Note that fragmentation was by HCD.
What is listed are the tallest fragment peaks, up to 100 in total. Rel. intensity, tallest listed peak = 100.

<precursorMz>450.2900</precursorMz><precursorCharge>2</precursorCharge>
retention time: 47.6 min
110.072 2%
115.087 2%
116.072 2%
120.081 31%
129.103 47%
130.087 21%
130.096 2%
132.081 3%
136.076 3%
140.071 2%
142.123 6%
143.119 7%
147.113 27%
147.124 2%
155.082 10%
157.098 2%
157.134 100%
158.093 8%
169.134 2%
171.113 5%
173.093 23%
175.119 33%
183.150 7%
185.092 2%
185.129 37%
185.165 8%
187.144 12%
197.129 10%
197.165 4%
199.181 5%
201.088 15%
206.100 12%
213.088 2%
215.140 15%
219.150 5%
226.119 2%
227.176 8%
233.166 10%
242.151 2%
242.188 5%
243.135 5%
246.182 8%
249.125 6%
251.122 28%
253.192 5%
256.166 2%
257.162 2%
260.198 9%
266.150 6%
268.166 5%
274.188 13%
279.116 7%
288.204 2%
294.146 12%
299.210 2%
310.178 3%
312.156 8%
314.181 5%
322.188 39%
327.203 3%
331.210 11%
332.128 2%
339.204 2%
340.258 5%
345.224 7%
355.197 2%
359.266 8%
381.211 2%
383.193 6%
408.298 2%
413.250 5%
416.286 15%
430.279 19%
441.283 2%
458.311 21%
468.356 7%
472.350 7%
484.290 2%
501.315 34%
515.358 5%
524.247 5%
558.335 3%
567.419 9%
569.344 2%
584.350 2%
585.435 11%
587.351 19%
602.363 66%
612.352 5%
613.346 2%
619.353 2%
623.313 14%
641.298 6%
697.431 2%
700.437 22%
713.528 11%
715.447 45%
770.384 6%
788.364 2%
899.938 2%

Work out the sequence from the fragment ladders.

Neutral precursor mass: 898.565 Da, from m/z 450.2900 at charge 2+.

y ladder, starting at 19.018 for water plus a proton, read from the C-terminus:
y1 175.119: +156.101 = R
y2 274.188: +99.069 = V
y3 331.210: +57.022 = G
y4 430.279: +99.069 = V
y5 501.315: +71.036 = A
y6 602.363: +101.048 = T
y7 715.447: +113.084 = L/I
Remainder from the last y ion to MH+: 184.13 = possibly A + L/I

Sequence with mass gaps: (184.13 Da)LTAVGVR. Each L may be isoleucine.

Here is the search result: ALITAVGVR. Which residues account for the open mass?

AL accounts for the 184.13 gap (calc. 184.121).
Whole peptide: calculated 898.560 Da, measured 898.565.

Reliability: 99%
Peak assignments: 157.134 [a2] | 602.363 [y6] | 715.447 [y7] | 185.129 [b2] | 501.315 [y5] | 175.119 [y1] | 430.279 [y4] | 274.188 [y2] | 331.210 [y3] | 158.093 [y1-NH3] | 314.181 [y3-NH3] | 413.250 [y4-NH3] | 327.203 [int AVGV] | 257.162 [y2-NH3] | 697.431 [y7-H2O] | 256.166 [int VGV] | 441.283 [precursor-H2O++] | 484.290 [y5-NH3] | 584.350 [y6-H2O]